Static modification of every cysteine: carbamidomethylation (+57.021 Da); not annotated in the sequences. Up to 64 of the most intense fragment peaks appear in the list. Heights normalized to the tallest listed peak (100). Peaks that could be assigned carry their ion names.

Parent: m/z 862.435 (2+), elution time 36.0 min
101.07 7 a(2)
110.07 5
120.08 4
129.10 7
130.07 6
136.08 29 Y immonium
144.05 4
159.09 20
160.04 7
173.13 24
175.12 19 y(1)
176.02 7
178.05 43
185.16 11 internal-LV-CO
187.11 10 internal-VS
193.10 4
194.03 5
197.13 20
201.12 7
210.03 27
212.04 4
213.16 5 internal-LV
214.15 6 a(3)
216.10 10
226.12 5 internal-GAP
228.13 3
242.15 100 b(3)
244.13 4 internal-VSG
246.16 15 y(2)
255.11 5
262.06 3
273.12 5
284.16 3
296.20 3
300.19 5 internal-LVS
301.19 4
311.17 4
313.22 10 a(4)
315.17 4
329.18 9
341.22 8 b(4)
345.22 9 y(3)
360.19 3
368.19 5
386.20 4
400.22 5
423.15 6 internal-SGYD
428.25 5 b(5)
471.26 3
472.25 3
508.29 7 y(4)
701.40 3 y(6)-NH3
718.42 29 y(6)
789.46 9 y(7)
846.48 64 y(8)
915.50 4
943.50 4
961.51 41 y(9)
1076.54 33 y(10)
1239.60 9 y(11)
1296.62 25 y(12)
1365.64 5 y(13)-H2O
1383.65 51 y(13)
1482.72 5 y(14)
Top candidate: GALVSGYDN[Deamidated]GAPLYVAR
How sure: very strong, 99%
Other possibilities: n/a
Formula: C77H118N20O25 | Intensity explained: 66% | Backbone bonds with an ion: 13 of 16 | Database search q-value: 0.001 | Organism: Macrostomum lignano | Precursor neutral mass: 1722.855 Da | Order not shown by the fragments: G1-L3, P12-L13

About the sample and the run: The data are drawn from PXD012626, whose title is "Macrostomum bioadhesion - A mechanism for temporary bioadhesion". The sample was taken from Macrostomum lignano. Conditions of this sample: strain: DV1; material: adhesive footprints. Digestion was done with trypsin. MS instrument: Q Exactive | fragmentation: HCD.